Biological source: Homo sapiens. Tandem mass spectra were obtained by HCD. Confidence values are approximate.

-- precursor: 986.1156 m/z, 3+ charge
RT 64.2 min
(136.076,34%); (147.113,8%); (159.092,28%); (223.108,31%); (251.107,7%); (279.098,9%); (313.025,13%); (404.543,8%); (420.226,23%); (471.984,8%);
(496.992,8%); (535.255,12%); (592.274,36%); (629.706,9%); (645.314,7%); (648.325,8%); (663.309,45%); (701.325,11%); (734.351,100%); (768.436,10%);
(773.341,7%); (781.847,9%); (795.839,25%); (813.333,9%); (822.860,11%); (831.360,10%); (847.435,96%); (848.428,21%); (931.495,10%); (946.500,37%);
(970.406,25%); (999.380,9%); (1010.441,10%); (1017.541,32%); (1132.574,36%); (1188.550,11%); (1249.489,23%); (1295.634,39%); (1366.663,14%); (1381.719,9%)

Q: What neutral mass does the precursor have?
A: 2955.325 Da [(m/z − 1.00728) × 3].

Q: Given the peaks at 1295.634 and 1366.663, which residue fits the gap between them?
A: The gap comes to 71.029. The residue that fits is alanine (A), residue mass 71.037.

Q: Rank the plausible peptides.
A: SYSGWGGSSGHDAPMIAYDAVLAAGDSWK (99%)

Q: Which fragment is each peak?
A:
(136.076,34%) Y immonium; (147.113,8%) y1; (159.092,28%) W immonium; (223.108,31%) a2; (251.107,7%) b2; (279.098,9%) internal YD; (313.025,13%) n/a; (404.543,8%) n/a; (420.226,23%) y3; (471.984,8%) n/a;
(496.992,8%) n/a; (535.255,12%) y4; (592.274,36%) y5; (629.706,9%) n/a; (645.314,7%) n/a; (648.325,8%) y12++; (663.309,45%) y6; (701.325,11%) n/a; (734.351,100%) y7; (768.436,10%) n/a;
(773.341,7%) n/a; (781.847,9%) n/a; (795.839,25%) b16++; (813.333,9%) n/a; (822.860,11%) n/a; (831.360,10%) b17++; (847.435,96%) y8; (848.428,21%) n/a; (931.495,10%) n/a; (946.500,37%) y9;
(970.406,25%) b19++; (999.380,9%) n/a; (1010.441,10%) n/a; (1017.541,32%) y10; (1132.574,36%) y11; (1188.550,11%) y24++; (1249.489,23%) b13; (1295.634,39%) y12; (1366.663,14%) y13; (1381.719,9%) n/a